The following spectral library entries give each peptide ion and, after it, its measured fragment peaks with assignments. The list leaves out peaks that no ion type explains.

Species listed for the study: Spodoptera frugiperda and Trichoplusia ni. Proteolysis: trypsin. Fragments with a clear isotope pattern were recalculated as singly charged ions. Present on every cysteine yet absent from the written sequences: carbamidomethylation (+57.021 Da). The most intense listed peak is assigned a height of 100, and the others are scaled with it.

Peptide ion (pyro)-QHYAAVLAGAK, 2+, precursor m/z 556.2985
(129.102,10) [y1-H2O+]
(130.086,8) [y1-NH3+]
(136.076,6) [immonium Y]
(147.113,22) [y1+]
(221.103,39) [a2+]
(249.098,100) [b2+]
(275.170,17) [y3+]
(346.211,21) [y4+]
(412.162,30) [b3+]
(459.291,15) [y5+]
(483.197,18) [b4+]
(554.237,25) [b5+]
(558.368,7) [y6+]
(629.397,29) [y7+]
(700.436,56) [y8+]
(863.493,35) [y9+]
Match confidence: 99%

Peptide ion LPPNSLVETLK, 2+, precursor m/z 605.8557
(129.102,3) [y1-H2O+]
(130.086,1) [y1-NH3+]
(147.113,8) [y1+]
(183.149,13) [a2+]
(201.123,5) [int SL]
(211.145,11) [b2+]
(212.104,1) [int PN]
(229.118,2) [int VE]
(490.287,2) [y4+]
(540.801,2) [y10-NH3++]
(589.356,1) [y5+]
(1000.567,91) [y9+]
(1097.620,100) [y10+]
Match confidence: 99%

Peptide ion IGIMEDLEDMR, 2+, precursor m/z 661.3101
(143.118,5) [a2+]
(171.113,8) [b2+]
(175.119,5) [y1+]
(284.199,9) [b3+]
(306.160,35) [y2+]
(663.314,21) [y5+]
(778.343,25) [y6+]
(889.364,6) [y7-H2O+]
(907.387,54) [y7+]
(1038.422,100) [y8+]
(1208.518,30) [y10+]
Match confidence: 99%